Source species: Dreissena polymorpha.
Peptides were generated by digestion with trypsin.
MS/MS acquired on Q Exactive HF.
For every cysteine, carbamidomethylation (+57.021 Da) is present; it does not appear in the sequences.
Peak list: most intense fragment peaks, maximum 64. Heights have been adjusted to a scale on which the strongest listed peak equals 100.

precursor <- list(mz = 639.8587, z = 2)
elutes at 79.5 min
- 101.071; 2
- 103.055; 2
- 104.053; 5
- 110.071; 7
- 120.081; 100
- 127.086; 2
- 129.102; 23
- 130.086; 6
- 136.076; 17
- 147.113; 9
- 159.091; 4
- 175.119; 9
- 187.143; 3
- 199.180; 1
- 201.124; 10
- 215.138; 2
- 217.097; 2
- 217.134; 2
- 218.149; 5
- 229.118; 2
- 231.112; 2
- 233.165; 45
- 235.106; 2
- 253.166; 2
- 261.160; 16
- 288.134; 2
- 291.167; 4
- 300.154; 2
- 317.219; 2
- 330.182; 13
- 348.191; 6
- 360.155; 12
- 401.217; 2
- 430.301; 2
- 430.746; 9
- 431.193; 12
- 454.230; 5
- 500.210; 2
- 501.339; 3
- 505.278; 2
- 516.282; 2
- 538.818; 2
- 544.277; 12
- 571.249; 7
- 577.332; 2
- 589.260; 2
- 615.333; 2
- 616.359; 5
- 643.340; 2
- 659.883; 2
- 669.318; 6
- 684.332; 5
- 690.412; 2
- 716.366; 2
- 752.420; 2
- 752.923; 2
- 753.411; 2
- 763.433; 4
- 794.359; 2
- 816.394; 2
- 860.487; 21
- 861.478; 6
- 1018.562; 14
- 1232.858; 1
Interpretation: LFSAPFDALVAK
Chance of being right: 99%
Chemical formula: C62H95N13O16; Monoisotopic mass: 1277.7020 Da; Error: +0.7 ppm; Cleavages seen: 9 of 11; Precursor neutral mass: 1277.703 Da; Order not shown by the fragments: L1-F2, F6-D7
Peak labels:
120.08: immonium F
129.10: y(1)-H2O
130.09: y(1)-NH3
147.11: y(1)
201.12: y(2)-NH3
217.10: FS-H2O internal
218.15: y(2)
233.17: a(2)
235.11: FS internal
261.16: b(2)
300.15: DAL internal
317.22: y(3)
330.18: b(3)-H2O
348.19: b(3)
360.16: PFD internal
401.22: b(4)-H2O
430.30: y(4)
430.75: y(8)++
431.19: APFD internal
501.34: y(5)
516.28: b(5)
544.28: PFDAL internal
643.34: PFDALV internal
763.43: y(7)
860.49: y(8)
1018.56: y(10)